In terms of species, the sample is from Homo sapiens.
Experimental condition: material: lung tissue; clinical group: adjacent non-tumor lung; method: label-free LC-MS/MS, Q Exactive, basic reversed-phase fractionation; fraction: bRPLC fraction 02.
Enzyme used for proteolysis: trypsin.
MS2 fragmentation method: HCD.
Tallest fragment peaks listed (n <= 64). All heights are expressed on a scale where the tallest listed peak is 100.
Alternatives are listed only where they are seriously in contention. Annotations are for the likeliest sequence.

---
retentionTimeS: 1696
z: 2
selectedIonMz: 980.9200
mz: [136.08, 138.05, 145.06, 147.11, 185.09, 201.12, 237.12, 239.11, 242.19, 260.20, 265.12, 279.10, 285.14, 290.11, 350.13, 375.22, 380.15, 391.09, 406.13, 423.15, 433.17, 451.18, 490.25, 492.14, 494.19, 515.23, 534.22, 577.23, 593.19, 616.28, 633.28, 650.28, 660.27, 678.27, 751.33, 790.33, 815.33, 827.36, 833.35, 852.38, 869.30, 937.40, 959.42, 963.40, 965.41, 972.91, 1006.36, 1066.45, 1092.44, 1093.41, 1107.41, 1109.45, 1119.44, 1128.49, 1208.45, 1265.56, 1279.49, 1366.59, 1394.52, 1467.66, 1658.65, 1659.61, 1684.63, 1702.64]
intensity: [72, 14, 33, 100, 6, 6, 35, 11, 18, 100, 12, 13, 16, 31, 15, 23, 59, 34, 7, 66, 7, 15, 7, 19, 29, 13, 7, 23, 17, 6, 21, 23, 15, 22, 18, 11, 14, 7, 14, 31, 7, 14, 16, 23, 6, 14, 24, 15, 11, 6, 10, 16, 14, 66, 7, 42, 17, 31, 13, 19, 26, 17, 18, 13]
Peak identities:
y1 +K	147.11
y2 +I	260.20
y3 +D	375.22
y4 +D	490.25
y5 +C[+57.0215]	650.28
y6 +T	751.33
y7 +T	852.38
y9 +FE	1128.49
y10 +H	1265.56
y10++	633.28
y11 +T	1366.59
y12 +T	1467.66
y14++ +DA	827.36
b1 +[+43.0058]-T	145.06
b3 +YD	423.15
b4 +A	494.19
b7 +TTH	833.35
b9 +FE	1109.45
y2-H2O	242.19
y8-H2O	963.40
b2-H2O	290.11
b5-H2O	577.23
b6-H2O	678.27
b7-H2O	815.33
TH internal	239.11
YD internal	279.10
HF internal	285.14
YDA internal	350.13
C[+57.0215]DD internal	391.09
YDAT internal	451.18
TC[+57.0215]DD internal	492.14
THFE internal	515.23
imm(Y)	136.08
Interpretation: [+43.0058]-TYDATTHFETTC[+57.0215]DDIK, firm
Modifications: carbamylation on the N-terminus and carbamidomethylation on C12 | From protein: Rab GDP dissociation inhibitor beta (GDI2, P50395) | Residues: 403-418 | Measured neutral mass: 1959.825 Da | Residues the ladder does not order: F8-E9